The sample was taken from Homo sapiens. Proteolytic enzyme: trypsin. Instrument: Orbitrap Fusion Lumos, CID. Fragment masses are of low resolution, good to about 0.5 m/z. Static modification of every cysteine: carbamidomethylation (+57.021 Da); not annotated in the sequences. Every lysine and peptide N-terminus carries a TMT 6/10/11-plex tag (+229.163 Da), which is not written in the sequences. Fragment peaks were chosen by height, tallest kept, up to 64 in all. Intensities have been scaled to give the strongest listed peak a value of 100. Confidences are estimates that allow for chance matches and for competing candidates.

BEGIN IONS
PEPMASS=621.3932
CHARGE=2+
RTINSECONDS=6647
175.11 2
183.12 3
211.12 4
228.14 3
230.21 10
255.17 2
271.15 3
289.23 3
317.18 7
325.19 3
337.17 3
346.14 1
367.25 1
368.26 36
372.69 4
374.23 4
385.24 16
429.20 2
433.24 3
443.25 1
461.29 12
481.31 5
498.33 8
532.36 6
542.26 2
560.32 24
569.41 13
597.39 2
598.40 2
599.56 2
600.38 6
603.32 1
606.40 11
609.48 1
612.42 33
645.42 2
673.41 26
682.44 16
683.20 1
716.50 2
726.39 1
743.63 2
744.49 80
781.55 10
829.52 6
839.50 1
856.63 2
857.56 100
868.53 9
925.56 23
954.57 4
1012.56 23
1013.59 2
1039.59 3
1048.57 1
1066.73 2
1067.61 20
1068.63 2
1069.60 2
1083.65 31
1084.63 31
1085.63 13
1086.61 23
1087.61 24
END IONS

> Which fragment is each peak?
* 175.11 = y1 +R
* 385.24 = y3 +PL
* 498.33 = y4 +L
* 569.41 = y5 +A
* 682.44 = y6 +L
* 781.55 = y7 +V
* 868.53 = y8 +S
* 925.56 = y9 +G
* 317.18 = b1 +S
* 374.23 = b2 +G
* 461.29 = b3 +S
* 560.32 = b4 +V
* 673.41 = b5 +L
* 744.49 = b6 +A
* 857.56 = b7 +L
* 954.57 = b8 +P
* 1067.61 = b9 +L
* 271.15 = y2-NH3
* 367.25 = y3-H2O
* 368.26 = y3-NH3
* 481.31 = y4-NH3
* 443.25 = b3-H2O
* 542.26 = b4-H2O
* 726.39 = b6-H2O
* 839.50 = b7-H2O
* 289.23 = a1
* 433.24 = a3
* 532.36 = a4
* 645.42 = a5
* 716.50 = a6
* 829.52 = a7
* 1039.59 = a9
* 612.42 = parent-H2O++
* 1068.63 = b9 M+1

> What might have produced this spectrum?
  SGSVLALPLR | confident